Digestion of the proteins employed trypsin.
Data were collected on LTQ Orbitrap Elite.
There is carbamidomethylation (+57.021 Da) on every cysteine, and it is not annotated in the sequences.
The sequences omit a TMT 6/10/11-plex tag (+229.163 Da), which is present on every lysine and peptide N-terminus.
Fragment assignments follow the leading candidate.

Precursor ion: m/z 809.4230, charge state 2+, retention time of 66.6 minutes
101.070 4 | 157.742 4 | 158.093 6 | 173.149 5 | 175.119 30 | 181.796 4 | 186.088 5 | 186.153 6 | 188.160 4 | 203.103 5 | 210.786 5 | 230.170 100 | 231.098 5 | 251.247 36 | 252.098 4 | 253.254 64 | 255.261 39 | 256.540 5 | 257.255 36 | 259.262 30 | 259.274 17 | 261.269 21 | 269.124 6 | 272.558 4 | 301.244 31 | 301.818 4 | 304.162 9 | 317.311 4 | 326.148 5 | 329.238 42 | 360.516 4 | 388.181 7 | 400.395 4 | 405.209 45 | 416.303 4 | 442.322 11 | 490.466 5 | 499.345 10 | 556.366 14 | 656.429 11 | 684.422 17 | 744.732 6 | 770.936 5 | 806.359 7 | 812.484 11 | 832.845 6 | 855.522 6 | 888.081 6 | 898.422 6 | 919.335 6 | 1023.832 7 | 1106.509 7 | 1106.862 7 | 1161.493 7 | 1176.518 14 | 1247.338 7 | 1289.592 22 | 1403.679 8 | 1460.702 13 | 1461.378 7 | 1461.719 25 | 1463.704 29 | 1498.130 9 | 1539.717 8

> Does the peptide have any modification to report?
The answer is no.

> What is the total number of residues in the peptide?
A total of 13 residues.

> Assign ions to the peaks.
| m/z | ion |
|---|---|
| 175.119 | y1 +R |
| 304.162 | y2 +E |
| 405.209 | y3 +T |
| 806.359 | y7 |
| 1176.518 | y11 |
| 1289.592 | y12 +L |
| 329.238 | b1 +V |
| 442.322 | b2 +L |
| 499.345 | b3 +G |
| 556.366 | b4 +G |
| 684.422 | b5 +Q |
| 812.484 | b6 +Q |
| 158.093 | y1-NH3 |
| 388.181 | y3-NH3 |
| 301.244 | a1 |
| 656.429 | a5 |
| 101.070 | imm(Q) |
| 230.170 | cleaved tag |

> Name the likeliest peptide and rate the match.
{"VLGGQQASQDTER": "99%"}

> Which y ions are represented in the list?
y1, y2, y3, y7, y11 and y12.

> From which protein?
RRM domain-containing protein (MGAL_10B062529, A0A8B6EXY4), residues 421 to 433.

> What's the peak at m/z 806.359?
m/z 806.359 represents y7, namely the last 7 residues (ASQDTER), charge 1+.